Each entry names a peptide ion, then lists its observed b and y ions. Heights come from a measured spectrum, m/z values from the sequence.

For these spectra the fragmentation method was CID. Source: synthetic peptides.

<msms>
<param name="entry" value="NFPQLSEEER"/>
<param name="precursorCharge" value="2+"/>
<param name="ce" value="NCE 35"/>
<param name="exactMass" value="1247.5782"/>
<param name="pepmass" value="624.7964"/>
<mz>262.1186 304.1616 433.2041 494.2407 562.2467 567.7749 600.3140 649.2787 687.3461 762.3629 890.4214 987.4742</mz>
<int>7 1 1 100 2 5 4 7 1 4 1 51</int>
<label>"b2" "y2" "y3" "y8^2+" "y4" "y9^2+" "b5" "y5" "b6" "y6" "y7" "y8"</label>
</msms>

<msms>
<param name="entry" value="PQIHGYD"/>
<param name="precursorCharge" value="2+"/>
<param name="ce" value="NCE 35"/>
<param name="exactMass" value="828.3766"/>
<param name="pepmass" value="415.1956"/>
<mz>134.0448 226.1186 238.6344 267.1452 297.1081 302.6399 339.2027 348.6768 354.1296 366.6692 476.2616 491.1885 533.2831 604.2725 696.3464 732.3311</mz>
<int>4 22 6 14 22 4 16 100 16 4 50 20 42 68 14 12</int>
<label>"y1" "b2" "b4^2+" "b5^2+" "y2" "y5^2+" "b3" "b6^2+" "y3" "y6^2+" "b4" "y4" "b5" "y5" "b6" "y6"</label>
</msms>

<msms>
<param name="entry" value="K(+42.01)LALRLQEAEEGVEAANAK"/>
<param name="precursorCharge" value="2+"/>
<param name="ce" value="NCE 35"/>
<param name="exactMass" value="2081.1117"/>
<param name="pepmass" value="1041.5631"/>
<mz>332.1928 355.2340 403.2299 444.7247 468.3181 474.2671 533.3244 544.7646 597.8457 603.3097 609.2858 624.4191 662.3670 673.3151 690.8777 702.3781 729.8572 737.5032 740.4119 759.3995 804.9332 807.9077 840.4518 864.4498 865.5618 875.9703 888.4421 899.9683 932.9918 956.5104 968.5104 994.6044 1017.4847 1065.6415 1088.5219 1194.6841 1217.5645 1323.7267 1345.6230 1380.7482 1458.7070 1479.8165 1608.8591 1614.8082 1679.8962 1727.8922 1750.9333 1798.9293 1864.9763 1936.0134</mz>
<int>8 5 11 3 5 30 2 1 13 23 2 13 7 4 18 5 1 14 7 50 13 6 9 5 37 6 30 10 9 15 57 64 14 44 27 81 13 100 4 27 10 82 79 3 46 2 43 3 15 7</int>
<label>"y3" "b3" "y4" "y9^2+" "b4" "y5" "b9^2+" "y11^2+" "b10^2+" "y6" "y12^2+" "b5" "b11^2+" "y13^2+" "b12^2+" "y7" "y14^2+" "b6" "b13^2+" "y8" "b14^2+" "y15^2+" "b15^2+" "y16^2+" "b7" "b16^2+" "y9" "y17^2+" "b17^2+" "y18^2+" "b18^2+" "b8" "y10" "b9" "y11" "b10" "y12" "b11" "y13" "b12" "y14" "b13" "b14" "y15" "b15" "y16" "b16" "y17" "b17" "b18"</label>
</msms>

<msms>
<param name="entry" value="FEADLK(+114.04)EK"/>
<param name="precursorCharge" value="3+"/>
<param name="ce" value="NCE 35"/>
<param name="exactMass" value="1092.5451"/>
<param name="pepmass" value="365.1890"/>
<mz>147.1128 259.6503 276.1554 277.1183 316.1923 348.1554 373.7058 409.2243 463.1823 473.7456 518.2933 576.2664 631.3774 746.4043</mz>
<int>9 18 48 49 33 43 4 100 33 8 44 12 7 2</int>
<label>"y1" "y3^2+" "y2" "b2" "y4^2+" "b3" "y5^2+" "y6^2+" "b4" "y7^2+" "y3" "b5" "y4" "y5"</label>
</msms>

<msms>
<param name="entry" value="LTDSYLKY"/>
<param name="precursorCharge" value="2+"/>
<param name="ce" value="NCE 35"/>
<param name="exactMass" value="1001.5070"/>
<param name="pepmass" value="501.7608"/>
<mz>182.0812 215.1390 310.1761 330.1660 394.6949 411.2238 417.1980 423.2602 445.2187 580.2613 586.3235 673.3555 693.3454 788.3825 821.4404 889.4302</mz>
<int>41 31 21 5 3 28 7 15 4 8 11 17 25 100 68 19</int>
<label>"y1" "b2" "y2" "b3" "y6^2+" "b7^2+" "b4" "y3" "y7^2+" "b5" "y4" "y5" "b6" "y6" "b7" "y7"</label>
</msms>

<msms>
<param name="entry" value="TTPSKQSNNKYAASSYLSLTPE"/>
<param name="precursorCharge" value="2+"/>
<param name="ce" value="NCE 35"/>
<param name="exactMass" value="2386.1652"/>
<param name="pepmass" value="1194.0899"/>
<mz>625.3122 643.3409 659.3610 822.4244 844.4159 864.9130 909.4564 921.4550 958.4589 964.9711 1021.5131 1044.5159 1067.5255 1072.0370 1086.5538 1093.0422 1120.5634 1249.6172 1320.6543 1391.6914 1429.7209 1478.7234 1543.7639 1565.7554 1728.8187 1744.8389 1841.9028</mz>
<int>2 3 1 1 2 2 2 11 4 7 28 1 1 100 7 30 5 4 8 9 2 5 1 3 3 1 4</int>
<label>"b11^2+" "b6" "y6" "y7" "b8" "b16^2+" "y8" "b17^2+" "b9" "b18^2+" "b19^2+" "y19^2+" "y10" "b20^2+" "b10" "y20^2+" "b21^2+" "b11" "b12" "b13" "y13" "b14" "y14" "b15" "b16" "y16" "b17"</label>
</msms>

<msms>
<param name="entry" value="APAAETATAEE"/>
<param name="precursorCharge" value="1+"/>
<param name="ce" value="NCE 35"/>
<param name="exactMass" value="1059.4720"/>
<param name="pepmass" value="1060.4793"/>
<mz>440.2140 449.1878 541.2617 612.2988 621.2726 713.3464 750.3152 784.3835 821.3523 892.3894 913.4261 989.4422</mz>
<int>7 2 17 27 5 23 3 60 5 1 100 4</int>
<label>"b5" "y4" "b6" "b7" "y6" "b8" "y7" "b9" "y8" "y9" "b10" "y10"</label>
</msms>

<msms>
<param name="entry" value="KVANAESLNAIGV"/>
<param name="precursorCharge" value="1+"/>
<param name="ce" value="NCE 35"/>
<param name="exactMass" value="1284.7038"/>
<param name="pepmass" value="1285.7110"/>
<mz>484.2878 586.3559 613.3304 700.3624 813.4465 927.4894 998.5266 1058.5476 1111.6106 1157.6161 1168.6321</mz>
<int>3 2 6 4 10 11 35 4 100 7 19</int>
<label>"b5" "y6" "b6" "b7" "b8" "b9" "b10" "y11" "b11" "y12" "b12"</label>
</msms>

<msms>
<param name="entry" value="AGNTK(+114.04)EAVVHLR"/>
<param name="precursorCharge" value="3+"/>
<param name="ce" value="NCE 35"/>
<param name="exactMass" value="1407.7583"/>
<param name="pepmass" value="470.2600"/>
<mz>175.1190 213.1346 243.1088 262.6688 288.2030 312.2030 344.1565 347.7216 358.1721 393.6907 412.2429 425.2619 443.2249 492.7591 524.3303 533.3118 561.2885 583.8356 586.2944 617.8306 623.3987 640.8571 669.3679 694.4359 715.3369 786.3741 823.4785 885.4424 984.5109</mz>
<int>7 16 6 29 23 21 11 39 2 7 25 97 14 2 100 51 11 80 8 6 34 31 19 9 12 19 6 17 3</int>
<label>"y1" "y3^2+" "b3" "y4^2+" "y2" "y5^2+" "b4" "y6^2+" "b6^2+" "b7^2+" "y7^2+" "y3" "b8^2+" "b9^2+" "y4" "y8^2+" "b10^2+" "y9^2+" "b5" "b11^2+" "y5" "y10^2+" "y11^2+" "y6" "b6" "b7" "y7" "b8" "b9"</label>
</msms>

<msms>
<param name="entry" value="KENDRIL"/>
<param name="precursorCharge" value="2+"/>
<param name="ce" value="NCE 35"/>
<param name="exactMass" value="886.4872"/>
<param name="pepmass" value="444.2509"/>
<mz>132.1019 245.1860 258.1448 322.1616 372.1878 378.7036 380.2034 401.2871 487.2147 516.3140 630.3569 643.3158 759.3995</mz>
<int>1 2 4 13 3 35 5 33 17 9 57 4 100</int>
<label>"y1" "y2" "b2" "b5^2+" "b3" "b6^2+" "y6^2+" "y3" "b4" "y4" "y5" "b5" "y6"</label>
</msms>

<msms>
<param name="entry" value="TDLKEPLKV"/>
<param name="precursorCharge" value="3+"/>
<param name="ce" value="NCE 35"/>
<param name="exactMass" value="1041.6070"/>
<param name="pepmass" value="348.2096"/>
<mz>118.0863 217.0819 228.6627 229.6341 246.1812 293.1840 294.1554 330.1660 342.6818 357.2314 359.2653 413.7735 456.3181 458.2609 463.2713 471.2870 585.3607 587.3035</mz>
<int>2 30 27 3 5 1 20 9 54 6 3 100 31 3 7 59 4 5</int>
<label>"y1" "b2" "y4^2+" "b4^2+" "y2" "y5^2+" "b5^2+" "b3" "b6^2+" "y6^2+" "y3" "y7^2+" "y4" "b4" "b8^2+" "y8^2+" "y5" "b5"</label>
</msms>

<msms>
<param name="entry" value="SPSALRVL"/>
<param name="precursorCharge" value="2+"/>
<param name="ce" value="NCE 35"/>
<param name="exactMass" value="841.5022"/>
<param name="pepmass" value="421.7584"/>
<mz>132.1019 185.0921 231.1703 272.1241 306.6768 329.7159 343.1612 356.2110 378.2423 387.2714 456.2453 500.3555 571.3926 612.3464 658.4246 711.4148 755.4774</mz>
<int>9 68 15 9 21 29 21 35 85 26 9 85 35 21 100 24 3</int>
<label>"y1" "b2" "y2" "b3" "b6^2+" "y6^2+" "b4" "b7^2+" "y7^2+" "y3" "b5" "y4" "y5" "b6" "y6" "b7" "y7"</label>
</msms>

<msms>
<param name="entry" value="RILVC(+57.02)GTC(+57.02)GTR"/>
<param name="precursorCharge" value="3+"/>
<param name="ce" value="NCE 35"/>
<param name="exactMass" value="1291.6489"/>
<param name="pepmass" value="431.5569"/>
<mz>175.1190 241.6761 247.1130 270.1924 276.1666 297.6368 321.6914 326.1476 333.1881 350.2021 383.2765 400.7260 406.1629 455.6971 480.7413 482.3449 493.2188 509.2520 559.7759 594.2664 642.3755 651.2879 699.3970</mz>
<int>7 7 10 7 10 7 48 14 34 7 62 72 24 7 21 100 38 10 7 7 24 28 3</int>
<label>"y1" "b4^2+" "y4^2+" "b2" "y2" "y5^2+" "b5^2+" "y6^2+" "y3" "b6^2+" "b3" "b7^2+" "y7^2+" "y8^2+" "b8^2+" "b4" "y4" "b9^2+" "b10^2+" "y5" "b5" "y6" "b6"</label>
</msms>